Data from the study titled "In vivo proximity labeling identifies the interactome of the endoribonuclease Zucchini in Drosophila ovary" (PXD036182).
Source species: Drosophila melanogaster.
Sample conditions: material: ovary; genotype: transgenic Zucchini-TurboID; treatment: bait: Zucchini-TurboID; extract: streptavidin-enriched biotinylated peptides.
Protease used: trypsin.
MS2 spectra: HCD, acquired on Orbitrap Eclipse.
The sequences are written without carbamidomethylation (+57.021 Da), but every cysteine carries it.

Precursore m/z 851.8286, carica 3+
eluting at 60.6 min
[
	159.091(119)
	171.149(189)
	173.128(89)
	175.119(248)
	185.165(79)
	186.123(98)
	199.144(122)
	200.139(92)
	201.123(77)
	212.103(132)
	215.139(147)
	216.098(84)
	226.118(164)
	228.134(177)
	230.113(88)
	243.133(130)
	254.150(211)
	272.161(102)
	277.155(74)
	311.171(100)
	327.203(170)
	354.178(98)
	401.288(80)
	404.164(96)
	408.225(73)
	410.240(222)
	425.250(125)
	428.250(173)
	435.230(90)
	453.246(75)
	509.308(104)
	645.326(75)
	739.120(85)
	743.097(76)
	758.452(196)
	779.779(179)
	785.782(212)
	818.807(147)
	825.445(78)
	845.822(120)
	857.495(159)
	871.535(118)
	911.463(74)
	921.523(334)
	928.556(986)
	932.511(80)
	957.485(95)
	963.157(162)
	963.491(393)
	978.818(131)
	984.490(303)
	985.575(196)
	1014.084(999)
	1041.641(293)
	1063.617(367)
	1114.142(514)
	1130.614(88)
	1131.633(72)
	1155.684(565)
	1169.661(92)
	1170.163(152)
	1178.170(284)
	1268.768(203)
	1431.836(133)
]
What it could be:
  VVQTVGKQSQVIEAVREVITLTR, 90%
Elemental formula: C111H197N33O35
Calculated monoisotopic mass: 2552.4650 Da
Matched intensity: 42%
Bonds covered: 9 of 22
Precursor neutral mass: 2552.464 Da
Matched peaks:
a2: 171.15
y1: 175.12
y3-18(2+): 186.12
b2: 199.14
b3: 327.20
b4-18: 410.24
b4: 428.25
b5-18: 509.31
y20(3+): 743.10
y21(3+): 785.78
y22(3+): 818.81
p-18(3+): 845.82
y15(2+): 857.50
y16(2+): 921.52
y17(2+): 985.58
y18(2+): 1014.08
y19(2+): 1063.62
y20(2+): 1114.14
y21-17(2+): 1169.66
y21-17(2+)+i: 1170.16
y21(2+): 1178.17